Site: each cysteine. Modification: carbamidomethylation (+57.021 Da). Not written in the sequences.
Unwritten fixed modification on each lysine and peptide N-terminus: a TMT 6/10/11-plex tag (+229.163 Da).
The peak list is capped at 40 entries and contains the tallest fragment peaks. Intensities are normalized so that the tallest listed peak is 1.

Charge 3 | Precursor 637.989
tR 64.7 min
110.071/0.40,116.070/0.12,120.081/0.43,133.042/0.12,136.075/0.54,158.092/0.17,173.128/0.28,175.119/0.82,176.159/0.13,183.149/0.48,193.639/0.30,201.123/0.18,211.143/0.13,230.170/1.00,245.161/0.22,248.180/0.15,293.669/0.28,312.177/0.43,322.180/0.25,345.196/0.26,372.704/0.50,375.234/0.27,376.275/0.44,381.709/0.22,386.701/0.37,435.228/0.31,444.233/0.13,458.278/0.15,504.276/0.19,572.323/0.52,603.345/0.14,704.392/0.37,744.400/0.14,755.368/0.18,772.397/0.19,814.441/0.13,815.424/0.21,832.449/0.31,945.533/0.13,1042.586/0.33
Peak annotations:
| m/z | ion |
|---|---|
| 175.119 | y1 |
| 375.234 | y3 |
| 504.276 | y4 |
| 603.345 | y5 |
| 704.392 | y6 |
| 832.449 | y7 |
| 945.533 | y8 |
| 1042.586 | y9 |
| 193.639 | b1 2+ |
| 158.092 | y1-NH3 |
| 814.441 | y7-H2O |
| 815.424 | y7-NH3 |
| 293.669 | b3-H3PO4 2+ |
| 322.180 | b4-H3PO4 2+ |
| 772.397 | b5-H3PO4 |
| 386.701 | b5-H3PO4 2+ |
| 435.228 | b6-H3PO4 2+ |
| 230.170 | whole tag |
Sequences that fit:
  RMS(ph)GEPIQTVESIR, confident, 99%
Modified residues: phosphorylation on S3
Elemental formula: C74[13C]4H136N22[15N]O28PS
Calculated mass: 1910.9488 Da
Backbone bonds with an ion: 9 of 13
From protein: Regulation of nuclear pre-mRNA domain-containing protein 2 (RPRD2, Q5VT52)
Location: 1097-1110

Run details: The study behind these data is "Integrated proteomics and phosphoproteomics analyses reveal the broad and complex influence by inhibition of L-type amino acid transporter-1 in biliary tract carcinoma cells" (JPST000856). The biological material was derived from Homo sapiens. Sample details: strain: KKU-100; material: biliary tract cancer cells; extract: IMAC phosphopeptide enrichment. The proteins underwent trypsin digestion. Acquisition was done on Q Exactive.